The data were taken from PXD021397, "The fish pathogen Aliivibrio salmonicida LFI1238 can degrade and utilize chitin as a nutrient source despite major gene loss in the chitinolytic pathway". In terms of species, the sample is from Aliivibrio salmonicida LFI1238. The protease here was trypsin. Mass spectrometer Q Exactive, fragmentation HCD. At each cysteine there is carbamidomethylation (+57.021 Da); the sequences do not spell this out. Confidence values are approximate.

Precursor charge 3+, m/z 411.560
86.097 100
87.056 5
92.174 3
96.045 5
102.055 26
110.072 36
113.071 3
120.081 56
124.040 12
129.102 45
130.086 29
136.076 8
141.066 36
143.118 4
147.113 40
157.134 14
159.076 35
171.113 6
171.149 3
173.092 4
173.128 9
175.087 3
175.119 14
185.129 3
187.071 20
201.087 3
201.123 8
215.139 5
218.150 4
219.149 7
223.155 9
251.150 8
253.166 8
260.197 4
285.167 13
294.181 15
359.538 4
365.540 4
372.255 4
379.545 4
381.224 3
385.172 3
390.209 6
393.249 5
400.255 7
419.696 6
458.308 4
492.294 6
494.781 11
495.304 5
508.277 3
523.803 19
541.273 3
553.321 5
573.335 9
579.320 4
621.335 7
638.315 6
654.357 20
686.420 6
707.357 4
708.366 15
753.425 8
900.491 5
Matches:
1. GEIRPTADVFK: 0.99
Calculated mass: 1231.6561 Da | Bond coverage: 6 of 10 | Source protein: tyrosine ammonia-lyase (VSAL_I2097, B6EI44) | Protein positions: 170-180 | Species: Aliivibrio salmonicida | Precursor neutral mass: 1231.658 Da | Residues whose order the peaks leave open: G1-E2, I3-T6
Peak identities:
86.097 100 imm(L/I)
87.056 5 none
92.174 3 none
96.045 5 none
102.055 26 imm(E)
110.072 36 none
113.071 3 none
120.081 56 imm(F)
124.040 12 none
129.102 45 y1-H2O
130.086 29 y1-NH3
136.076 8 none
141.066 36 none
143.118 4 none
147.113 40 y1
157.134 14 none
159.076 35 a2
171.113 6 none
171.149 3 none
173.092 4 int. TA
173.128 9 none
175.087 3 none
175.119 14 none
185.129 3 none
187.071 20 b2
201.087 3 none
201.123 8 none
215.139 5 none
218.150 4 none
219.149 7 none
223.155 9 none
251.150 8 none
253.166 8 none
260.197 4 none
285.167 13 none
294.181 15 y2
359.538 4 none
365.540 4 none
372.255 4 none
379.545 4 none
381.224 3 none
385.172 3 int. PTAD
390.209 6 none
393.249 5 y3
400.255 7 none
419.696 6 none
458.308 4 none
492.294 6 none
494.781 11 none
495.304 5 none
508.277 3 y4
523.803 19 y9^2
541.273 3 none
553.321 5 none
573.335 9 none
579.320 4 y5
621.335 7 none
638.315 6 none
654.357 20 b6
686.420 6 none
707.357 4 none
708.366 15 b7-NH3
753.425 8 none
900.491 5 none